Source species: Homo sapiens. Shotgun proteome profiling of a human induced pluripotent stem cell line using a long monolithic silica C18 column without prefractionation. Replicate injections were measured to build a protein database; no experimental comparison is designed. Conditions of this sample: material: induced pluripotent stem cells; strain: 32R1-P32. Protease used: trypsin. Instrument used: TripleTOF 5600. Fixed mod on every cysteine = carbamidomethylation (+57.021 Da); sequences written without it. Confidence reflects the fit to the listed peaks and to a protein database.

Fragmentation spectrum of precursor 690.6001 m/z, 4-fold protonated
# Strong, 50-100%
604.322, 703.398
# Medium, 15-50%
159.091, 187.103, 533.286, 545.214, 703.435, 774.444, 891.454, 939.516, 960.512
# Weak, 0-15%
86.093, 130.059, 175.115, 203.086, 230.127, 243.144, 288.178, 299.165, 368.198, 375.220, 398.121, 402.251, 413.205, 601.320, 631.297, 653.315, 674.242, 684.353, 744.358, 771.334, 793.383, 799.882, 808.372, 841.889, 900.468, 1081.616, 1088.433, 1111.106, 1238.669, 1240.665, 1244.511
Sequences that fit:
1) QGDNFEVWERPLSGLAWAVAMINR, probable, 90%
Mods: none
Elemental formula: C124H187N35O35S
Calculated mass: 2758.3650 Da
Intensity explained: 50%
Bonds covered: 8 of 23
Species: Homo sapiens
Precursor neutral mass: 2758.371 Da
Fragment assignments: 159.091: W immonium, 203.086: internal AM, 402.251: y3, 533.286: y4, 601.320: y11++, 604.322: y5, 674.242: b6-NH3, 703.398: y6, 774.444: y7, 808.372: b14++, 960.512: y8, 1088.433: b9-NH3, 1244.511: b10-NH3